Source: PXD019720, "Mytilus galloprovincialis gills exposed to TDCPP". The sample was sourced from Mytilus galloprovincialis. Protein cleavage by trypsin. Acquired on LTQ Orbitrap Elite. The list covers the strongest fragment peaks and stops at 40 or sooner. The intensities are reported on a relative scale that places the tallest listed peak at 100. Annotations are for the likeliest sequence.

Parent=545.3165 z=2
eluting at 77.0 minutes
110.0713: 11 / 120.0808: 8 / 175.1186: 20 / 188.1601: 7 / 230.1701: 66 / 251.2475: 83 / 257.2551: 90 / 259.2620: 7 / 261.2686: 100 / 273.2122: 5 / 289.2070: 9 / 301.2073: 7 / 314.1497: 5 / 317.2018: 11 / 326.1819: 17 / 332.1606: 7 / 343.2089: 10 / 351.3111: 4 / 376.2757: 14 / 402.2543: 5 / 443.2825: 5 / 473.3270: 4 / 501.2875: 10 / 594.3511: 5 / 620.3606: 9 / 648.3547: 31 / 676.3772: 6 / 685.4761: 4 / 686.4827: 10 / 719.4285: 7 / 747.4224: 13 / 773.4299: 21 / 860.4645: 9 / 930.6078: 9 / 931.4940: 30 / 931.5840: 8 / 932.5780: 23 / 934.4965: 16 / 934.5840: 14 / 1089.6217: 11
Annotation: 120.0808 [immonium F]; 175.1186 [y1]; 230.1701 [whole tag]; 289.2070 [a1]; 314.1497 [PSF-H2O internal]; 317.2018 [b1]; 326.1819 [y3-NH3]; 332.1606 [PSF internal]; 343.2089 [y3]; 501.2875 [b3]; 620.3606 [a4]; 648.3547 [b4]; 676.3772 [y6]; 719.4285 [a5]; 747.4224 [b5]; 773.4299 [y7]; 1089.6217 [p]
Sequence: [TMT6plex]-SPSFVPAR
Certainty: firm, 99%
Not ruled out: none in contention
Modified residues: a TMT 6/10/11-plex tag on the N-terminus
Chemical formula: C47[13C]4H81N12[15N]O13
Monoisotopic mass: 1088.6181 Da
Precursor mass error: +0.3 ppm
Share of listed intensity explained: 35%
Bonds covered: 6 of 7
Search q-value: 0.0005
Protein match: Uncharacterized protein (MGAL_10B003321, A0A8B6EQ58)
Position in protein: 15-22
Measured neutral mass: 1088.618 Da
Order not shown by the fragments: P6-A7